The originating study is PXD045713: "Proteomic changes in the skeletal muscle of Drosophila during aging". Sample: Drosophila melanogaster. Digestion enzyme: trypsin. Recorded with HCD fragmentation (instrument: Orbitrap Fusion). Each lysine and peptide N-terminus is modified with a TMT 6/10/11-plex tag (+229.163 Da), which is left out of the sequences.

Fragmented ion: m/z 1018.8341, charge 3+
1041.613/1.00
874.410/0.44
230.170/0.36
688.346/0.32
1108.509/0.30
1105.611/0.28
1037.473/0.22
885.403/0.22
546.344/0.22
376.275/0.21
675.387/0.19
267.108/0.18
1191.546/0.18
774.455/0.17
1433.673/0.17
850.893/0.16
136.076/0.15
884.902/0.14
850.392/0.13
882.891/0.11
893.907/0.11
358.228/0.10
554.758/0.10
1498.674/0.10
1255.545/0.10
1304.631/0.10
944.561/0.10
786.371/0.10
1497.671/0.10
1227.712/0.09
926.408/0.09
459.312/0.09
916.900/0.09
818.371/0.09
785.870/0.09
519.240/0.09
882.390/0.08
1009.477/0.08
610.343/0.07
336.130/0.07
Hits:
  QNTDGEYAM[+15.9949]LEHESVPGIVESM[+15.9949]K [99%]
Modifications: oxidation on M9 and oxidation on M22; Elemental formula: C124[13C]8H210N30[15N]2O46S2; Calculated monoisotopic mass: 3053.4727 Da; Matched intensity: 78%; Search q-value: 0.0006; Order not fixed by the main ion series: N2-D4, G5-E6, L10-E11, H12-E13, S14-V15, P16-E20, S21-M22
Fragment ions: imm. Y = 136.076 | intact tag = 230.170 | b1 = 358.228 | y1 = 376.275 | y2-CH4SO = 459.312 | y3-CH4SO = 546.344 | y3 = 610.343 | y4-CH4SO = 675.387 | b4 = 688.346 | y5-CH4SO = 774.455 | b6 = 874.410 | b13^2 = 882.390 | b13^2 13C = 882.891 | b14-H2O^2 = 916.900 | y7-CH4SO = 944.561 | a7 = 1009.477 | b7 = 1037.473 | y8-CH4SO = 1041.613 | y8 = 1105.611 | b8 = 1108.509 | b9-CH4SO = 1191.546 | y10-CH4SO = 1227.712 | b9 = 1255.545 | b10-CH4SO = 1304.631 | b11-CH4SO = 1433.673 | b11 = 1497.671 | b11 13C = 1498.674